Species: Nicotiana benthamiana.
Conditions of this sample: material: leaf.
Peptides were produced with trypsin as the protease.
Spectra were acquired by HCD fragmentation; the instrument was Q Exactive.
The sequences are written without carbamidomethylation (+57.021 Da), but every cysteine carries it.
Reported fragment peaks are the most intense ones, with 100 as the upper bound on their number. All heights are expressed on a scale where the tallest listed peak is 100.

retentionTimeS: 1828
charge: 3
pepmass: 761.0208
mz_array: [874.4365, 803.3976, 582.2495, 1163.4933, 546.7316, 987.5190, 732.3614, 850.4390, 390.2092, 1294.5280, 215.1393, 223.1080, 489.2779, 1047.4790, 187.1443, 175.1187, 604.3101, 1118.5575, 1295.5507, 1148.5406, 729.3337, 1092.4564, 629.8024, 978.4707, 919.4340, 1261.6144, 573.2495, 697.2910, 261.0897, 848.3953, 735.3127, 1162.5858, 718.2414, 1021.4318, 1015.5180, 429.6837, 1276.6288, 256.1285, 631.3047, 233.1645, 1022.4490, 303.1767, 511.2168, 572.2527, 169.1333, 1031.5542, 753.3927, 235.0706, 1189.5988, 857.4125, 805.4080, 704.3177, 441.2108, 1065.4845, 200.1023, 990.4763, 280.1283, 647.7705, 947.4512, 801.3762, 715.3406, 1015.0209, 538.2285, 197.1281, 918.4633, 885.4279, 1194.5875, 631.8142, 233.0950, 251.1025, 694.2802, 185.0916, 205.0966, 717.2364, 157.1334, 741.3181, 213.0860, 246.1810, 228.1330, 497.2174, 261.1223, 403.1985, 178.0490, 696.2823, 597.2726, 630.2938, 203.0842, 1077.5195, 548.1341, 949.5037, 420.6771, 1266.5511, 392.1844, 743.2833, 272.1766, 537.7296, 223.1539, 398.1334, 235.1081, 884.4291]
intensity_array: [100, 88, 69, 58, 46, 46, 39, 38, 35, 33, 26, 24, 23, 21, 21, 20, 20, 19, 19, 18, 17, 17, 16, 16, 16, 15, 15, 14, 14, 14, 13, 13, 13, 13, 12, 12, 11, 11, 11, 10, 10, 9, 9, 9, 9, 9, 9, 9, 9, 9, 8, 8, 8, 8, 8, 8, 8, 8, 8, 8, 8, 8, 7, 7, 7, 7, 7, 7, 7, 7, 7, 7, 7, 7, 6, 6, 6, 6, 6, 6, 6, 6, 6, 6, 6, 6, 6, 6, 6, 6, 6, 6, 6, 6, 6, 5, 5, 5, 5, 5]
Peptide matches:
  ADRDESSPYAAMLAAQDVSQR - very high, 99%
Calculated monoisotopic mass: 2280.0441 Da; Share of listed intensity explained: 51%; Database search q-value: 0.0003; Neutral mass: 2280.041 Da; Residues the ladder does not order: A1-P8
Peak assignments: 874.4365: y8 | 803.3976: y7 | 582.2495: b11^2 | 1163.4933: b11 | 546.7316: b10^2 | 987.5190: y9 | 732.3614: y6 | 390.2092: y3 | 1294.5280: b12 | 489.2779: y4 | 175.1187: y1 | 604.3101: y5 | 1118.5575: y10 | 1092.4564: b10 | 573.2495: b11-H2O^2 | 429.6837: b8^2 | 303.1767: y2 | 511.2168: b9^2 | 1189.5988: y11 | 857.4125: y8-NH3 | 704.3177: b13^2 | 200.1023: internal AQ | 647.7705: b12^2 | 715.3406: y6-NH3 | 185.0916: internal SP | 261.1223: internal PY | 403.1985: internal PYAA | 203.0842: internal AM | 420.6771: b8-H2O^2 | 537.7296: b10-H2O^2 | 235.1081: internal YA